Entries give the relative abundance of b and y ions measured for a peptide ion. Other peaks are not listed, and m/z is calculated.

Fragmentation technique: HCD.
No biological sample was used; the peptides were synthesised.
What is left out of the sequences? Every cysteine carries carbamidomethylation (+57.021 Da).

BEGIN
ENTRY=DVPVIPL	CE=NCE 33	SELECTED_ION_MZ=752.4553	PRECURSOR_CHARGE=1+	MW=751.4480
         m/z      rel_int        label
     132.102           15           y1
     215.103           29           b2
     229.155          100           y2
     312.155           98           b3
     342.239           28           y3
     411.224           94           b4
     524.308           15           b5
     538.360            6           y5
     621.361            3           b6
END

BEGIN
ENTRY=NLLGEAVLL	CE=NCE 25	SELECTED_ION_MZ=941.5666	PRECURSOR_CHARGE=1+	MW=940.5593
         m/z      rel_int        label
     341.218           16           b3
     398.240           18           b4
     527.282           21           b5
     598.320           61           b6
     697.388          100           b7
     810.472           72           b8
END

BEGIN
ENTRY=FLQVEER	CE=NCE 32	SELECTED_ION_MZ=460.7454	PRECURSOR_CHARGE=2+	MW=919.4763
         m/z      rel_int        label
     175.119           15           y1
     261.160           13           b2
     304.162           27           y2
     330.669            1         y5++
     387.211            1         y6++
     389.218            5           b3
     433.204           20           y3
     532.273           49           y4
     660.331          100           y5
     773.415           18           y6
END

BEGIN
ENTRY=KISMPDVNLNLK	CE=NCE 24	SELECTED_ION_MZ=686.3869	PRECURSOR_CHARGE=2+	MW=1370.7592
         m/z      rel_int        label
     147.113            9           y1
     242.186           20           b2
     260.197            6           y2
     329.218            6           b3
     374.240            4           y3
     456.761            2         y8++
     460.259           32           b4
     522.281            3         y9++
     556.792            4        b10++
     601.367            6           y5
     613.334            2        b11++
     622.339            7        y11++
     672.339            9           b6
     700.435           12           y6
     815.462            3           y7
     912.515           94           y8
     998.534            6           b9
    1043.555           16           y9
    1112.577           13          b10
    1130.587          100          y10
    1225.661            9          b11
    1243.672           32          y11
END

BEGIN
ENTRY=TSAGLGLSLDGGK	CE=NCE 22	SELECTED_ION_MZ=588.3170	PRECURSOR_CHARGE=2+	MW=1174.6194
         m/z      rel_int        label
     189.087           20           b2
     204.134            1           y2
     260.124            5           b3
     261.156            7           y3
     317.146           13           b4
     376.183            5           y4
     430.230           28           b5
     458.759            1        y10++
     487.251            5           b6
     489.267            6           y5
     494.277           28        y11++
     537.793            7        y12++
     576.299           32           y6
     600.335            7           b7
     687.367            2           b8
     689.383           15           y7
     746.404          100           y8
     800.451            1           b9
     859.488           14           y9
     915.478            3          b10
     916.510           37          y10
     987.547           36          y11
    1074.579            3          y12
END

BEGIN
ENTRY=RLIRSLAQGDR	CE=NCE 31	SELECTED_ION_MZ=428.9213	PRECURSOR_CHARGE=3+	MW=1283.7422
         m/z      rel_int        label
     175.119           86           y1
     238.117            3         y4++
     270.192           22           b2
     273.635            2         y5++
     290.146            2           y2
     313.708            6         b5++
     347.167           18           y3
     370.250            3         b6++
     383.277            7           b3
     405.769           10         b7++
     451.744            2         y8++
     469.798           10         b8++
     475.226           29           y4
     498.309            8         b9++
     508.286           14         y9++
     546.263           31           y5
     555.823          100        b10++
     564.828           69        y10++
     659.347            9           y6
     746.379            9           y7
END

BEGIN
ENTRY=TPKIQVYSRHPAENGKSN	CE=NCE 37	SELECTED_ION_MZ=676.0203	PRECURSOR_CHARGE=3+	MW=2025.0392
         m/z      rel_int        label
     133.061           84           y1
     199.108           66           b2
     220.093           68           y2
     327.203          100           b3
     348.188           32           y3
     405.209           24           y4
     408.696           15         y8++
     440.287           78           b4
     519.252           17           y5
     537.309           16         b9++
     568.345           16           b5
     648.295           17           y6
     680.324           28        y12++
     689.883           15        b12++
     729.858           33        y13++
     793.887           40        y14++
     816.385           53           y8
     839.937           30        b15++
     850.429           49        y15++
     914.477           21        y16++
    1073.610           14           b9
    1359.640           23          y12
    1458.708           17          y13
END

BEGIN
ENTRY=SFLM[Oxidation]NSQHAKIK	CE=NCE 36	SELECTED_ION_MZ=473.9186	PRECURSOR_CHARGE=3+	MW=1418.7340
         m/z      rel_int        label
     147.113          100           y1
     235.108           80           b2
     260.197           60           y2
     348.192           13           b3
     388.292           27           y3
     406.243           13         y7++
     459.329           53           y4
     463.264           27         y8++
     536.782           47         y9++
     593.324           33        y10++
     596.388           53           y5
     724.446           13           y6
     811.478           40           y7
     925.521           67           y8
END